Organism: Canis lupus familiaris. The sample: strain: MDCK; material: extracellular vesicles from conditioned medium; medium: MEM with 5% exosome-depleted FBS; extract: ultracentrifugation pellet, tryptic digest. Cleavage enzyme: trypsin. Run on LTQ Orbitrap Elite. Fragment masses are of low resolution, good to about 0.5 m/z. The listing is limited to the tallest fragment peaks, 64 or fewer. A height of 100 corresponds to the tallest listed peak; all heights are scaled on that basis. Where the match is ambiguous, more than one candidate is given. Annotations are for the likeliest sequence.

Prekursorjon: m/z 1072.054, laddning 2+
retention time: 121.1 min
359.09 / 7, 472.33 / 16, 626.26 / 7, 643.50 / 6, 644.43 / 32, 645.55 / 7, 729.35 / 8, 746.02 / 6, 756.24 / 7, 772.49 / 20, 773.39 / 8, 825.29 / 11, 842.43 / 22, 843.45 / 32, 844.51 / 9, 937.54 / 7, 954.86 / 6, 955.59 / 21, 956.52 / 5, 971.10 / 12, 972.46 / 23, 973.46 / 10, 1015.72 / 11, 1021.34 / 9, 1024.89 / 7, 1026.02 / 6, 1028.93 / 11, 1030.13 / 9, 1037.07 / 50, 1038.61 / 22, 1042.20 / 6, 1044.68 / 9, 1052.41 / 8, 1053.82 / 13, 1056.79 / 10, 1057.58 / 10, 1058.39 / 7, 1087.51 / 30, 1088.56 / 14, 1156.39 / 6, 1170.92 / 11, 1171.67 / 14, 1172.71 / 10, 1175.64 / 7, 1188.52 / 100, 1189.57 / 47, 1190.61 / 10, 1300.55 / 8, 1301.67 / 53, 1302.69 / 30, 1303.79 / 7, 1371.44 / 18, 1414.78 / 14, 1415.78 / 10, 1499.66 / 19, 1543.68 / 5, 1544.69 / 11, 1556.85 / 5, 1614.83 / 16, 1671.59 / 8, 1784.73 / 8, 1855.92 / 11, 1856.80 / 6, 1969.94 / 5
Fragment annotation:
359.09: y3
472.33: y4
626.26: y6-H2O
644.43: y6
645.55: y6 isotope
729.35: b7
772.49: y7
773.39: y7 isotope
825.29: b8-NH3
842.43: b8
843.45: y8
844.51: y8 isotope
937.54: b9-H2O
955.59: b9
956.52: b9 isotope
971.10: y18-H2O++
972.46: y9
973.46: y9 isotope
1015.72: y19++
1038.61: b10-H2O
1087.51: y10
1088.56: y10 isotope
1171.67: b11
1172.71: b11 isotope
1188.52: y11
1189.57: y11 isotope
1300.55: b12
1301.67: y12
1302.69: y12 isotope
1414.78: y13
1415.78: y13 isotope
1499.66: b14
1543.68: y14
1556.85: b15
1614.83: y15
1784.73: b17
1855.92: b18
1856.80: b18 isotope
Top hit: IAQSEAELITDEAQGDLALR [firm, 99%]
Modifications: none | Theoretical neutral mass: 2142.0804 Da | Matched intensity: 72% | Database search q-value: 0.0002 | Precursor neutral mass: 2142.093 Da | Order not fixed by the main ion series: A2-E5, L19-R20